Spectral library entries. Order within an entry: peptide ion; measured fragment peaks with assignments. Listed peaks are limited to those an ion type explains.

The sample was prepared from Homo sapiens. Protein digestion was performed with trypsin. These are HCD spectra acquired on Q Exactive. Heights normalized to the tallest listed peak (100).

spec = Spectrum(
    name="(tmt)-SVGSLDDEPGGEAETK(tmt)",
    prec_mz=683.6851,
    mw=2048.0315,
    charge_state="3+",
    ions=[(102.0553, 24, "immonium E"), (115.0505, 4, "int(GG)"), (155.0813, 41, "int(PG)"), (173.0921, 7, "int(EA-CO)"), (187.0712, 8, "int(GE)"), (201.0869, 11, "int(EA)"), (212.1027, 34, "int(PGG)"), (230.1694, 53, "whole tag"), (231.0609, 5, "int(DD)"), (244.0925, 11, "int(GGE)"), (245.0766, 7, "int(DE)"), (258.1085, 5, "int(GEA)"), (289.2062, 4, "a1"), (315.1294, 4, "int(GGEA)"), (317.2017, 21, "b1"), (341.1451, 40, "int(EPGG)"), (376.2756, 58, "y1"), (388.2754, 7, "a2"), (412.1823, 7, "int(PGGEA)"), (416.2706, 21, "b2"), (473.2926, 17, "b3"), (477.3235, 78, "y2"), (500.2701, 6, "y8-H2O^2+"), (509.2744, 21, "y8^2+"), (532.3291, 8, "a4"), (541.2241, 6, "int(PGGEAE)"), (542.3144, 12, "b4-H2O"), (560.3237, 45, "b4"), (588.3550, 12, "y3-H2O"), (606.3659, 52, "y3"), (645.4125, 7, "a5"), (655.4002, 5, "b5-H2O"), (659.3937, 5, "y4-H2O"), (673.4083, 21, "b5"), (677.4027, 59, "y4"), (788.4345, 42, "b6"), (806.4448, 12, "y5"), (863.4673, 16, "y6"), (885.4518, 8, "b7-H2O"), (903.4619, 100, "b7"), (920.4883, 34, "y7"), (1004.5090, 24, "a8"), (1014.4957, 7, "b8-H2O"), (1017.5406, 21, "y8"), (1032.5043, 65, "b8")]
)
Confidence: 99%

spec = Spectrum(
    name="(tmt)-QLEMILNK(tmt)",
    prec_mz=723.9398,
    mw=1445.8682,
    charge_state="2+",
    ions=[(101.0711, 4, "immonium Q"), (102.0552, 7, "immonium E"), (104.0529, 4, "immonium M"), (230.1689, 100, "whole tag"), (243.1332, 4, "int(LE)"), (330.2330, 17, "a1"), (358.2278, 42, "b1"), (374.1731, 6, "int(LEM)"), (376.2747, 34, "y1"), (443.3177, 6, "a2"), (471.3152, 13, "b2"), (490.3180, 23, "y2"), (572.3596, 6, "a3"), (600.3545, 36, "b3"), (603.4014, 24, "y3"), (703.4002, 4, "a4"), (715.4272, 11, "precursor-NH3^2+"), (716.4868, 12, "y4"), (731.3937, 39, "b4"), (816.4829, 6, "a5"), (844.4781, 29, "b5"), (847.5260, 15, "y5"), (957.5613, 14, "b6"), (976.5704, 9, "y6"), (1071.6039, 7, "b7"), (1089.6519, 12, "y7")]
)
Confidence: 99%

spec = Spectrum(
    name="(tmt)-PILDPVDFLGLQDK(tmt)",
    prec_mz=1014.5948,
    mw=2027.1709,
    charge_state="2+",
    ions=[(120.0807, 5, "immonium F"), (169.1334, 2, "int(PV-CO)"), (197.1275, 1, "int(PV)"), (230.1691, 62, "whole tag"), (312.1545, 7, "int(DPV)"), (327.2216, 2, "b1"), (376.2751, 45, "y1"), (412.3116, 20, "a2"), (440.3064, 33, "b2"), (459.2230, 3, "int(PVDF)"), (491.3019, 11, "y2"), (525.3958, 5, "a3"), (553.3903, 20, "b3"), (572.3058, 2, "int(PVDFL)"), (602.3327, 2, "y3-NH3"), (619.3607, 13, "y3"), (668.4170, 100, "b4"), (732.4447, 6, "y4"), (765.4709, 3, "b5"), (789.4655, 19, "y5"), (836.5433, 2, "a6"), (864.5373, 4, "b6"), (902.5490, 8, "y6"), (979.5646, 18, "b7"), (1049.6177, 17, "y7"), (1126.6340, 5, "b8"), (1164.6443, 7, "y8"), (1239.7148, 4, "b9"), (1263.7156, 2, "y9"), (1296.7374, 3, "b10"), (1342.7546, 3, "y10-H2O"), (1360.7661, 38, "y10"), (1409.8199, 2, "b11"), (1475.7899, 6, "y11"), (1588.8770, 3, "y12"), (1652.9075, 3, "b13")]
)
Confidence: 99%